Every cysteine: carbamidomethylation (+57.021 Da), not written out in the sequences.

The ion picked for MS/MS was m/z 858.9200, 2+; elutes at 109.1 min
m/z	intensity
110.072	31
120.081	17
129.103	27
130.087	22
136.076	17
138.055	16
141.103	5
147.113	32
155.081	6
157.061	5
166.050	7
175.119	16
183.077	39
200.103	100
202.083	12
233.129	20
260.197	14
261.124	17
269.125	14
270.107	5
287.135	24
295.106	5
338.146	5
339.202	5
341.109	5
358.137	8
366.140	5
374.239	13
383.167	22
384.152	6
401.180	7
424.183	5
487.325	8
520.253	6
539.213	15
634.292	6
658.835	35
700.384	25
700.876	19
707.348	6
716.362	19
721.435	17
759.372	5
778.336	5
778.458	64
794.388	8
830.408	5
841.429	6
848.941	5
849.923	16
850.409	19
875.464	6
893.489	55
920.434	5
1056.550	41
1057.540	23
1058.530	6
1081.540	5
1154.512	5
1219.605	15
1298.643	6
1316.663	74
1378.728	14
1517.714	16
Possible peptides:
1. AQSNPYYN[Deamidated]GPHLNLK (99%)
Precursor error: -0.7 ppm
Share of listed intensity explained: 73%
Bond coverage: 12 of 14
Measured neutral mass: 1715.825 Da
Residues whose order the peaks leave open: A1-Q2, P10-H11
Assigned peaks:
110.072	31	immonium H
120.081	17	?
129.103	27	y1-H2O
130.087	22	y1-NH3
136.076	17	immonium Y
138.055	16	?
141.103	5	?
147.113	32	y1
155.081	6	int GP
157.061	5	?
166.050	7	?
175.119	16	?
183.077	39	b2-NH3
200.103	100	b2
202.083	12	int SN
233.129	20	int PY-CO
260.197	14	y2
261.124	17	int PY
269.125	14	b3-H2O
270.107	5	b3-NH3
287.135	24	b3
295.106	5	?
338.146	5	?
339.202	5	?
341.109	5	?
358.137	8	?
366.140	5	?
374.239	13	y3
383.167	22	b4-H2O
384.152	6	b4-NH3
401.180	7	b4
424.183	5	?
487.325	8	y4
520.253	6	?
539.213	15	int PYYN[Deamidated]
634.292	6	?
658.835	35	y11++
700.384	25	?
700.876	19	?
707.348	6	y12-NH3++
716.362	19	?
721.435	17	y6
759.372	5	y13++
778.336	5	?
778.458	64	y7
794.388	8	?
830.408	5	?
841.429	6	?
848.941	5	?
849.923	16	precursor-H2O++
850.409	19	precursor-NH3++
875.464	6	?
893.489	55	y8
920.434	5	?
1056.550	41	y9
1057.540	23	?
1058.530	6	?
1081.540	5	?
1154.512	5	?
1219.605	15	y10
1298.643	6	?
1316.663	74	y11
1378.728	14	?
1517.714	16	?

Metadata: Source species: Homo sapiens. Conditions of this sample: material: cells; extract: HLA class I bound peptides (immunoprecipitation); fraction: SCX fraction 2. Which fragmentation method? HCD.